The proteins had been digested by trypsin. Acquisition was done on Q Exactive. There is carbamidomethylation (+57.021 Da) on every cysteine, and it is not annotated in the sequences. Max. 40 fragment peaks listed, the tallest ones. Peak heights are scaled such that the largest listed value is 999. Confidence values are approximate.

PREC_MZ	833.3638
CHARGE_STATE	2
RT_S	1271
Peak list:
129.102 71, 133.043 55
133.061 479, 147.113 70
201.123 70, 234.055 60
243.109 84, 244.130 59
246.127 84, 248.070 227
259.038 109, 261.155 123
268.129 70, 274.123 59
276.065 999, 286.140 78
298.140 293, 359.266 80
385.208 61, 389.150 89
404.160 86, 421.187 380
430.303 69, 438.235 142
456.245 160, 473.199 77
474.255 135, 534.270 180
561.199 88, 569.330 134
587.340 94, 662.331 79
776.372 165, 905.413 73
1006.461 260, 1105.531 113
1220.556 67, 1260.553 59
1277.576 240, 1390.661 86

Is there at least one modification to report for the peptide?
None.

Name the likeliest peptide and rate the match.
DCIGDVTENQICNK
Estimated probability: 99%

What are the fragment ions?
y1 147.11, y2 261.16, y3 421.19, y4 534.27, y5 662.33, y6 776.37, y7 905.41, y8 1006.46, y9 1105.53, y10 1220.56, y11 1277.58, y12 1390.66, b2 276.07, b3 389.15, b5 561.20, y1-H2O 129.10, y2-NH3 244.13, y3-NH3 404.16, y11-NH3 1260.55, a2 248.07, internal-VT 201.12, internal-NQ 243.11, internal-CI-CO 246.13, internal-CI 274.12, internal-IGD 286.14, internal-IGDV 385.21, internal-TENQ 473.20, imm. C(cam) 133.04

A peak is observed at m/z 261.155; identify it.
The peak at m/z 261.155 is assigned to y2, which represents the last 2 residues (NK), charge 1+.

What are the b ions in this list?
b2, b3 and b5.

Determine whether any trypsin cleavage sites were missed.
No, none.

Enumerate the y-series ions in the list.
y1, y2, y3, y4, y5, y6, y7, y8, y9, y10, y11 and y12.